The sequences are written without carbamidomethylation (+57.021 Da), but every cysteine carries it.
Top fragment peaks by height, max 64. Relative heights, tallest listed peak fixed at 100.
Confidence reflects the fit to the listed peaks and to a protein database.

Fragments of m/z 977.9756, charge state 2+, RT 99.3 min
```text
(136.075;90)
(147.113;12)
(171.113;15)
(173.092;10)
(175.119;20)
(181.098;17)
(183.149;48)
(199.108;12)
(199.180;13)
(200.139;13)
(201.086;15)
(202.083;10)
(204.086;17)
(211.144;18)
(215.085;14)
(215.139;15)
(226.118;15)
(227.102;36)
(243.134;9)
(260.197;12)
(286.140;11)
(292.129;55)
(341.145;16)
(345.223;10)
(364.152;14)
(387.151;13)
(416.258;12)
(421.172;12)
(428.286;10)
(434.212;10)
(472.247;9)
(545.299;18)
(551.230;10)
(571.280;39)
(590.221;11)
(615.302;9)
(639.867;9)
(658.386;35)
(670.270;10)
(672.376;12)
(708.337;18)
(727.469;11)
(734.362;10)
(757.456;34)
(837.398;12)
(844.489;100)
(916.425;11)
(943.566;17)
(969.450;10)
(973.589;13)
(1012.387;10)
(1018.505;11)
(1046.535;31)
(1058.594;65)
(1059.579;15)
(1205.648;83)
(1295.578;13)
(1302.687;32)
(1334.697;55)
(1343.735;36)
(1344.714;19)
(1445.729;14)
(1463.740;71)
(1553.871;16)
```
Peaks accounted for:
m/z 175.119: y1
m/z 345.223: y3
m/z 416.258: y4
m/z 545.299: y5
m/z 658.386: y6
m/z 757.456: y7
m/z 844.489: y8
m/z 943.566: y9
m/z 1058.594: y10
m/z 1205.648: y11
m/z 1334.697: y12
m/z 1463.740: y13
m/z 201.086: b2
m/z 364.152: b3
m/z 1012.387: b8
m/z 1445.729: y13-H2O
m/z 173.092: a2
m/z 969.450: precursor-NH3++
m/z 171.113: int AV
m/z 215.139: int IE-CO
m/z 243.134: int IE
m/z 292.129: int YQ
m/z 387.151: int QEE
m/z 421.172: int EYQ
m/z 136.075: immonium Y
First choice: AEYQEEFDVSVIEAAVR [high]
Modifications: none
Elemental formula: C86H131N21O31
Calculated mass: 1953.9320 Da
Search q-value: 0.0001
Source protein: Uncharacterized protein (GL50803_006464, A8B467)
Location: 295-311
Species: Giardia intestinalis

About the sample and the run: Sample: Giardia lamblia ATCC 50803. Proteomic comparison of two UV-mutagenesis-derived, in vitro selected metronidazole-resistant Giardia intestinalis lines (M1, M2) and a spontaneous sensitive revertant (M1NR) with their parental line WB-C6, to find changes underlying metronidazole resistance. Four replicates per line were grown without metronidazole; M1 was also grown with 20 µM metronidazole. The sample: material: trophozoite cells; medium: TYI-S-33; strain: WB-C6; genotype: parental, metronidazole sensitive. Enzymatic digestion was performed using trypsin. Instrument: Q Exactive Plus; fragmentation: HCD.